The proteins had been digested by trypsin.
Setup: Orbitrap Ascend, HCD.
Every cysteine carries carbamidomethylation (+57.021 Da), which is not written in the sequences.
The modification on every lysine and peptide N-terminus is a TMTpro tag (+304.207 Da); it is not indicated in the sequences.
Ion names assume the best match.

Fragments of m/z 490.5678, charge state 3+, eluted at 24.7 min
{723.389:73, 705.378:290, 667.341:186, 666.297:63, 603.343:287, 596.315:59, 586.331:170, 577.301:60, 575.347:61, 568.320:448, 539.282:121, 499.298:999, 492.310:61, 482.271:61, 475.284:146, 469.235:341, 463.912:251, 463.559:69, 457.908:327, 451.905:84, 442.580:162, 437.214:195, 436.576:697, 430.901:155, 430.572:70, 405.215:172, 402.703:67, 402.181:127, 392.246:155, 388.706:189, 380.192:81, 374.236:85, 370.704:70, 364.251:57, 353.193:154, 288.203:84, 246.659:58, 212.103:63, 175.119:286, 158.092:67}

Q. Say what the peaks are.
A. y4 499.298 | y5-H3PO4 568.320 | parent-CH4SO³⁺ 469.235 | parent-H3PO4³⁺ 457.908 | y6-H3PO4 705.378 | b3-CH4SO 603.343 | y1 175.119 | b5-H3PO4²⁺ 437.214 | b3 667.341 | b1 392.246 | y6-H3PO4²⁺ 353.193 | b2-CH4SO 475.284 | y6²⁺ 402.181 | b2 539.282 | y2 288.203 | y1-NH3 158.092 | b4²⁺ 402.703 | y5 666.297 | int. PN 212.103 | y4-NH3 482.271 | a1 364.251

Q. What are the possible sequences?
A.
1) SM(ox)QHS(ph)PNLR - high

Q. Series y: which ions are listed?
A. y1, y2, y4, y5 and y6.

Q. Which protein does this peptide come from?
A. Nebulette (NEBL, O76041), residues 949 to 957.

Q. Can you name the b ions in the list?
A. b1, b2, b3 and b4.